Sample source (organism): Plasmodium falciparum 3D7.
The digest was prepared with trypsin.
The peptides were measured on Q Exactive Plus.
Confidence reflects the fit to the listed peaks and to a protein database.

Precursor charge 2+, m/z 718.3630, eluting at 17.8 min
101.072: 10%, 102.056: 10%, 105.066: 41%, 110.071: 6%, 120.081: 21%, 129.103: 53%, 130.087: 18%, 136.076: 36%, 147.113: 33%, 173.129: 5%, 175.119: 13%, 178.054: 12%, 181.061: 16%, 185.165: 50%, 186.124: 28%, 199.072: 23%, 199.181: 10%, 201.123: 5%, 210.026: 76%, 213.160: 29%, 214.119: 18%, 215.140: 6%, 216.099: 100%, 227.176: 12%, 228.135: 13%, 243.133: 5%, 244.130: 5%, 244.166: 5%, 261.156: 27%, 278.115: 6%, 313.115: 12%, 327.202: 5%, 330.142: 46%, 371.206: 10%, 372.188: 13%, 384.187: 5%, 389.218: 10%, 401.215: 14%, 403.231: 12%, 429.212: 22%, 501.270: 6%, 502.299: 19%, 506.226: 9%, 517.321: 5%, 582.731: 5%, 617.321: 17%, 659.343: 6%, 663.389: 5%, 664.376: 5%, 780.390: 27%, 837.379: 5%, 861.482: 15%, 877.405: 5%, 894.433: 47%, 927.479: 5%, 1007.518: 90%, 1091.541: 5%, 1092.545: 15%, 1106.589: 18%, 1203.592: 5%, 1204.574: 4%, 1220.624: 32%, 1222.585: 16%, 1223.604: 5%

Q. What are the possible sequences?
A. SQNVLNYDLQNK (confident)

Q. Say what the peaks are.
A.
- y1, 147.113
- y2, 261.156
- y3, 389.218
- y4, 502.299
- y5, 617.321
- y6, 780.390
- y7, 894.433
- y8, 1007.518
- y9, 1106.589
- y10, 1220.624
- b2, 216.099
- b3, 330.142
- b4, 429.212
- y1-H2O, 129.103
- y1-NH3, 130.087
- y2-NH3, 244.130
- y3-H2O, 371.206
- y3-NH3, 372.188
- y7-NH3, 877.405
- b2-NH3, 199.072
- b3-NH3, 313.115
- a4, 401.215
- VL-CO internal, 185.165
- NV-CO internal, 186.124
- VL internal, 213.160
- NV internal, 214.119
- LN internal, 228.135
- NY internal, 278.115
- NVL internal, 327.202
- LNYD internal, 506.226
- imm. Q, 101.072
- imm. Y, 136.076

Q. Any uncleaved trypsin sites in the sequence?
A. None present.

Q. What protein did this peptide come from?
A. Osmiophilic body protein G377 (PF3D7_1250100, Q8I4T3), residues 2752 to 2763.

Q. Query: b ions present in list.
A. b2, b3 and b4.